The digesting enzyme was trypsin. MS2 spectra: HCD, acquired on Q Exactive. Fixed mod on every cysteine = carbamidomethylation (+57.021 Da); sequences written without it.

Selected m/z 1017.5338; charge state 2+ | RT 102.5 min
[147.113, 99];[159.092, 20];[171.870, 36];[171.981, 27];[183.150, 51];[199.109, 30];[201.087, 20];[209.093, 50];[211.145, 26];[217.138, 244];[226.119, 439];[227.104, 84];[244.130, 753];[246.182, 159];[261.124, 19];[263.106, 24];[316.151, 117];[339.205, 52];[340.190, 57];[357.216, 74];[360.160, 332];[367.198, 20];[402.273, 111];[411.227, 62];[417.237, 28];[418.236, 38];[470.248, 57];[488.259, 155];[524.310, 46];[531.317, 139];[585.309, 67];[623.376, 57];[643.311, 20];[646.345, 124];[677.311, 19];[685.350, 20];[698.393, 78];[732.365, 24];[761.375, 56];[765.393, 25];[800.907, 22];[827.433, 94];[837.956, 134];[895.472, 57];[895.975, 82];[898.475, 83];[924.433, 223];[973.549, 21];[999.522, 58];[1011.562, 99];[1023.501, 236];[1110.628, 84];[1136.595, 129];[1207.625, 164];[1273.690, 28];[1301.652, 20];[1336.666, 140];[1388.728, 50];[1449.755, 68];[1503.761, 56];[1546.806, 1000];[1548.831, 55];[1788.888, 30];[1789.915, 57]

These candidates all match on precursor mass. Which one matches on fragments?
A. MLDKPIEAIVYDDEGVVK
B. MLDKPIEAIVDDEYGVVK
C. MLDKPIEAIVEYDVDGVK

A

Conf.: confident
Annotated peaks: 147.113 is y1 | 246.182 is y2 | 402.273 is y4 | 531.317 is y5 | 646.345 is y6 | 761.375 is y7 | 924.433 is y8 | 1023.501 is y9 | 1136.595 is y10 | 1207.625 is y11 | 1336.666 is y12 | 1449.755 is y13 | 1546.806 is y14 | 837.956 is y15++ | 1789.915 is y16 | 895.472 is y16++ | 360.160 is b3 | 488.259 is b4 | 585.309 is b5 | 698.393 is b6 | 827.433 is b7 | 898.475 is b8 | 1011.562 is b9 | 1110.628 is b10 | 1273.690 is b11 | 1388.728 is b12 | 1503.761 is b13 | 1788.888 is b16 | 765.393 is y14-NH3++ | 470.248 is b4-H2O | 217.138 is a2 | 183.150 is PI-CO internal | 201.087 is EA internal | 211.145 is PI internal | 244.130 is DK internal | 340.190 is PIE internal | 357.216 is LDK internal | 411.227 is PIEA internal | 524.310 is PIEAI internal | 623.376 is PIEAIV internal | 895.975 is y16++ M+1